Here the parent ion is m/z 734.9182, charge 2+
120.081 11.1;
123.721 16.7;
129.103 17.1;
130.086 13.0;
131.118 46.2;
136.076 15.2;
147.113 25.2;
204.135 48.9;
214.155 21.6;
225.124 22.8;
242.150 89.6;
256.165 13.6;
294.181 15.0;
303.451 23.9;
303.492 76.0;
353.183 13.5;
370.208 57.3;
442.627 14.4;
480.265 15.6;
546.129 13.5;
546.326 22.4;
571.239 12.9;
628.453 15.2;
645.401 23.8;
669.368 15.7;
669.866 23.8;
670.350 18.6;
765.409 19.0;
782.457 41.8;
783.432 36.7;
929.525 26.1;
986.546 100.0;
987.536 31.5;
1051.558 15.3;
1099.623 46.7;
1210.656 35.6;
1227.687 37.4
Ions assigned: 147.113 [y1]; 204.135 [y2]; 546.326 [y5]; 645.401 [y6]; 782.457 [y7]; 929.525 [y8]; 986.546 [y9]; 1099.623 [y10]; 1227.687 [y11]; 242.150 [b2]; 370.208 [b3]; 1051.558 [b9]; 129.103 [y1-H2O]; 130.086 [y1-NH3]; 1210.656 [y11-NH3]; 669.866 [y12-NH3++]; 225.124 [b2-NH3]; 353.183 [b3-NH3]; 669.368 [b6-H2O]; 670.350 [b6-NH3]; 214.155 [a2]; 120.081 [imm. F]
Possible identities:
#1 LQQIGFHVQTIGK (prob. 0.99)
Mods: none | Molecular formula: C67H109N19O18 | Theoretical neutral mass: 1467.8198 Da | Bond coverage: 10 of 12 | Species: Drosophila melanogaster | Residues the ladder does not order: L1-Q2, T10-I11

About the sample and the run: Taxon: Drosophila melanogaster. Sample conditions: material: cultured cells; medium: Schneider's Drosophila medium; time: 48 h. The digestion used trypsin. Fragmentation by HCD; spectra measured on Q Exactive HF.